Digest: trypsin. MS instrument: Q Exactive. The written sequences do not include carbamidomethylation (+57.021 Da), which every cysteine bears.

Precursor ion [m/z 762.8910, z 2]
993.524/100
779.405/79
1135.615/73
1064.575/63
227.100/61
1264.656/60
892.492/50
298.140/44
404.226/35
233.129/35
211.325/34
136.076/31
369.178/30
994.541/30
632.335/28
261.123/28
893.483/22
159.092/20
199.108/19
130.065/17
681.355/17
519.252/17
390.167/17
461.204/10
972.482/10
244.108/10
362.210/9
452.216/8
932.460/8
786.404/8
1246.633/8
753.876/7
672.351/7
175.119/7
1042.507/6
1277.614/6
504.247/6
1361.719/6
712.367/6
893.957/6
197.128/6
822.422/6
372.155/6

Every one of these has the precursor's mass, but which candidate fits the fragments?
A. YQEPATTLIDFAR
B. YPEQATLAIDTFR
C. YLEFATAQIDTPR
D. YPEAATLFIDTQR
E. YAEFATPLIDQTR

Chosen: D (YPEAATLFIDTQR). b and y ions with a match: 3 for A, 7 for B, 3 for C, 15 for D and 6 for E.

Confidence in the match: confident, 99%
Peak identities:
136.076  immonium Y
175.119  y1
233.129  a2
261.123  b2
298.140  internal PEA
362.210  internal TLF
369.178  internal PEAA
372.155  b3-H2O
390.167  b3
404.226  y3
461.204  b4
519.252  y4
632.335  y5
672.351  y12-H2O^2+
681.355  y12^2+
753.876  prec-H2O^2+
779.405  y6
892.492  y7
993.524  y8
1064.575  y9
1135.615  y10
1246.633  y11-H2O
1264.656  y11
1361.719  y12